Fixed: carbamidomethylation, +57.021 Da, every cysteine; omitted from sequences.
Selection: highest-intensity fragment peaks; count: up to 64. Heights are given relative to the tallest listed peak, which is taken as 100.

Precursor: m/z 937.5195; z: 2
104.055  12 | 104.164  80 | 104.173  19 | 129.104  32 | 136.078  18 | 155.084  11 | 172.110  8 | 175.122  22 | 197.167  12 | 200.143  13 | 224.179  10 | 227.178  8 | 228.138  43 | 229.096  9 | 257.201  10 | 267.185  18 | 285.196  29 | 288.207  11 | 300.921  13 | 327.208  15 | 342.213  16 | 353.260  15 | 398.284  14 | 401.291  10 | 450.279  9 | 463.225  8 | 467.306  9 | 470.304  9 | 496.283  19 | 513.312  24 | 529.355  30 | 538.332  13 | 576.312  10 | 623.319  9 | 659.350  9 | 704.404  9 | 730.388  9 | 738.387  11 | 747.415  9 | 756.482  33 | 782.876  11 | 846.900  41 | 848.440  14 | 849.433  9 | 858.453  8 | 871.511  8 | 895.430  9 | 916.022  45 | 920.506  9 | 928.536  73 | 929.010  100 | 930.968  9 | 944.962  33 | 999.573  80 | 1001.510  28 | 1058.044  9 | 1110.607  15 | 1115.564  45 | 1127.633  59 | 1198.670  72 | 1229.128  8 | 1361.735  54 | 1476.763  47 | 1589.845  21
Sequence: (+43.01)-KLLDYAQAGDNIGALLR
Probability: 0.90
Modified residues: carbamylation on the N-terminus
Chemical formula: C82H136N24O26
Error: +10.0 ppm
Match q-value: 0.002
Order not shown by the fragments: N11-I12, G13-A14
Ion assignments:
104.055  12 none | 104.164  80 none | 104.173  19 none | 129.104  32 none | 136.078  18 imm. Y | 155.084  11 none | 172.110  8 b1 | 175.122  22 y1 | 197.167  12 none | 200.143  13 int. NI-CO | 224.179  10 none | 227.178  8 int. LL | 228.138  43 int. NI | 229.096  9 none | 257.201  10 a2 | 267.185  18 b2-H2O | 285.196  29 b2 | 288.207  11 y2 | 300.921  13 none | 327.208  15 none | 342.213  16 none | 353.260  15 none | 398.284  14 b3 | 401.291  10 y3 | 450.279  9 none | 463.225  8 int. LDYA | 467.306  9 none | 470.304  9 none | 496.283  19 b4-NH3 | 513.312  24 b4 | 529.355  30 y5 | 538.332  13 none | 576.312  10 none | 623.319  9 none | 659.350  9 b5-NH3 | 704.404  9 none | 730.388  9 b6-NH3 | 738.387  11 none | 747.415  9 b6 | 756.482  33 y7 | 782.876  11 none | 846.900  41 none | 848.440  14 none | 849.433  9 none | 858.453  8 b7-NH3 | 871.511  8 y8 | 895.430  9 none | 916.022  45 none | 920.506  9 none | 928.536  73 y9 | 929.010  100 parent-NH3²⁺ | 930.968  9 none | 944.962  33 none | 999.573  80 y10 | 1001.510  28 none | 1058.044  9 none | 1110.607  15 y11-NH3 | 1115.564  45 none | 1127.633  59 y11 | 1198.670  72 y12 | 1229.128  8 none | 1361.735  54 y13 | 1476.763  47 y14 | 1589.845  21 y15

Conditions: Sample details: material: bacterial cells; medium: meat simulation medium; time: exponential growth phase. Peptides were generated by digestion with trypsin. Peptides were fragmented with HCD and the spectra were recorded on Q Exactive HF-X.